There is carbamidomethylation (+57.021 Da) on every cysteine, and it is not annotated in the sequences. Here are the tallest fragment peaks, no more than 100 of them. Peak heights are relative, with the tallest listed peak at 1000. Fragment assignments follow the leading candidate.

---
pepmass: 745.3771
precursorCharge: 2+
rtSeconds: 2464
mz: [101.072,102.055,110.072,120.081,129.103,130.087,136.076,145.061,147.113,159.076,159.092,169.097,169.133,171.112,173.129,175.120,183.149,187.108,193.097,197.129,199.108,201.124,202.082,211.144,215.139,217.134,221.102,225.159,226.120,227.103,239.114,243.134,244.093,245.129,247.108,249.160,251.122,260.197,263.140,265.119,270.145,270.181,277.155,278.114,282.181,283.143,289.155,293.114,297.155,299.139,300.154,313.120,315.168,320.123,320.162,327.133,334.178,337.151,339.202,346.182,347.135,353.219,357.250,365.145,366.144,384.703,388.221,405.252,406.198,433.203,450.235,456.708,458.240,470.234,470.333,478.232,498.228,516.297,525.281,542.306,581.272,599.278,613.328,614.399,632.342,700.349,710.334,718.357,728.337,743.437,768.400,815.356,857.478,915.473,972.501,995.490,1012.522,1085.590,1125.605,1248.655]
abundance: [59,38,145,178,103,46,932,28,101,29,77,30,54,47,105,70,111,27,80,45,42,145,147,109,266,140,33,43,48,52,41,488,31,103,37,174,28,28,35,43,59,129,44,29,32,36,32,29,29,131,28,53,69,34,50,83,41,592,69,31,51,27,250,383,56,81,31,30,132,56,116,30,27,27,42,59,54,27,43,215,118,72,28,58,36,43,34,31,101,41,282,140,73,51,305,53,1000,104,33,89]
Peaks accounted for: E immonium (102.06); F immonium (120.08); Y immonium (136.08); b2 (145.06); y1 (175.12); b3 (202.08); internal GGY (278.11); internal GYI (334.18); a4 (337.15); y3 (346.18); b4-H2O (347.14); b4 (365.15); y7++ (384.70); a5 (450.24); y8++ (458.24); b5 (478.23); y5-NH3 (525.28); y5 (542.31); y7 (768.40); y8 (915.47); y9-NH3 (995.49); y9 (1012.52); y10 (1125.61)
Putative peptide: SGGYIPFPEPVGNR [99%]
Chemical formula: C68H100N18O20; Intensity explained: 43%; Source protein: Ubiquitin carboxyl-terminal hydrolase 12 (UBP12, P39538); Measured neutral mass: 1488.740 Da; Termini: one end was not made by the enzyme; Order not fixed by the main ion series: S1-G2, P8-E9, P10-V11, G12-N13

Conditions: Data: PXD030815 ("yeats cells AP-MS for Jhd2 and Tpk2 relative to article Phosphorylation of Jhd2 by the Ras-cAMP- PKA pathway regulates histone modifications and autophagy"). Organism: Saccharomyces cerevisiae. The sample: material: affinity-purified protein complexes from cell lysate; medium: YPD rich medium; time: grown to OD600 1.0; extract: anti-FLAG or IgG bead affinity purification, on-bead trypsin digest. Digest: trypsin. Precursors were fragmented using HCD; instrument: Q Exactive HF.